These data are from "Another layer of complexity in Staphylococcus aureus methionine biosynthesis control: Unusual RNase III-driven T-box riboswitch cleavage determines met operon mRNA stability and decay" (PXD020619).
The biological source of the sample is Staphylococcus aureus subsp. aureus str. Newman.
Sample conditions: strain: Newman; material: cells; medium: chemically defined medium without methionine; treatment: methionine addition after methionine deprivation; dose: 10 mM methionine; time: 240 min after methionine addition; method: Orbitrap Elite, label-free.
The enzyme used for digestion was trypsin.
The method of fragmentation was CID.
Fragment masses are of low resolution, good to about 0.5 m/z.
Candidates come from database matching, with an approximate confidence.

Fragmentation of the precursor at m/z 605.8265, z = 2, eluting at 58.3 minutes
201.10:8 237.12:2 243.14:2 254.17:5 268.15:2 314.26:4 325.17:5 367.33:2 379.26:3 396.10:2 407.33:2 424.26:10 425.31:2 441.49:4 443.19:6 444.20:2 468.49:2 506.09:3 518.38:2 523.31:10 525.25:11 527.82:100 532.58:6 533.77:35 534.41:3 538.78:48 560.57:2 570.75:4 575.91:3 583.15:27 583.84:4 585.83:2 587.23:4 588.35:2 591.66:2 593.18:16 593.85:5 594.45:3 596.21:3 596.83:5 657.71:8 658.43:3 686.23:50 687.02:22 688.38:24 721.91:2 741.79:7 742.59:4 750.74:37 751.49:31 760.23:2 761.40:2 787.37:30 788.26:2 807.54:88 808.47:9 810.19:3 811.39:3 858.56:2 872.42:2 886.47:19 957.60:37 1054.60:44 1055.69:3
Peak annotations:
525.25  y5
688.38  y6
787.37  y7
886.47  y8
957.60  y9
1054.60  y10
527.82  y10++
254.17  b2
325.17  b3
424.26  b4
523.31  b5
237.12  b2-NH3
658.43  a6
596.83  p-H2O++
425.31  b4 M+1
788.26  y7 M+1
1055.69  y10 M+1
Candidates, best first: {"[Carbamidomethyl]-VPAVVYGYGTK": "low"}